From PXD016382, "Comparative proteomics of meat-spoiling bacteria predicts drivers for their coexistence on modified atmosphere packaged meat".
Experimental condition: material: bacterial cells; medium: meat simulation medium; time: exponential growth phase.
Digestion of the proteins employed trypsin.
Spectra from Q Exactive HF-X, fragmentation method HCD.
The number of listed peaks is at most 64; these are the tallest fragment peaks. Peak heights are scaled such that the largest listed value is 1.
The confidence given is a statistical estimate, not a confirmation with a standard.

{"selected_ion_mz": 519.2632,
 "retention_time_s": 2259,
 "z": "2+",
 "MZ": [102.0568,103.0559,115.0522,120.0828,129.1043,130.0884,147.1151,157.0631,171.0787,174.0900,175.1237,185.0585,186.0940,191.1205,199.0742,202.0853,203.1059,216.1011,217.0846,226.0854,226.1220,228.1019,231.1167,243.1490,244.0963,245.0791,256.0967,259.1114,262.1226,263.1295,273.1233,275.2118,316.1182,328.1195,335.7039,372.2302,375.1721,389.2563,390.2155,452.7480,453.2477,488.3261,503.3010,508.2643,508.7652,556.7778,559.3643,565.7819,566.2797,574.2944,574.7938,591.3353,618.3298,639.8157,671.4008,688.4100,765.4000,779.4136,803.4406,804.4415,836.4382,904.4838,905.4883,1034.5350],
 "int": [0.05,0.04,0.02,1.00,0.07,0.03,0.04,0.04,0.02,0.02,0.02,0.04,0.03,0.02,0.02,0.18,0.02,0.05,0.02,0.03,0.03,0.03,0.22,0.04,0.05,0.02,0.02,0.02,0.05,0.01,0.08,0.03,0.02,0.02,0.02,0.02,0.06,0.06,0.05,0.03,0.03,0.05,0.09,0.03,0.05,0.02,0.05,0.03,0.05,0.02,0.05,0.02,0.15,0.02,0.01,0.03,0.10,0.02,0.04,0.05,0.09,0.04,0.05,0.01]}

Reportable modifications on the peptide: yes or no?
The answer is no.

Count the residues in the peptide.
9 amino acid residues.

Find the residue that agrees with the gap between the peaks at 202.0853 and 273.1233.
gap=71.0380; residue=alanine (A); residue mass=71.0371

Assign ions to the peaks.
120.0828 → Imm-F
174.0900 → a2
175.1237 → y1
185.0585 → b2-NH3
202.0853 → b2
216.1011 → internal SQ
243.1490 → y4-H2O 2+
256.0967 → b3-NH3
273.1233 → b3
390.2155 → y3
503.3010 → y4
618.3298 → y5
765.4000 → y6
836.4382 → y7

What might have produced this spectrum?
SNAFDISQR
Confidence: near certain, 99%
Not ruled out: nothing close

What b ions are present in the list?
b2 and b3.

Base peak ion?
That's Imm-F at m/z 120.0828, in other words the immonium ion of phenylalanine.

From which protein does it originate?
Endonuclease MutS2 (mutSB, A0A1D2L830, Brochothrix thermosphacta), residues 489 to 497.

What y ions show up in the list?
y1, y3, y4, y5, y6 and y7.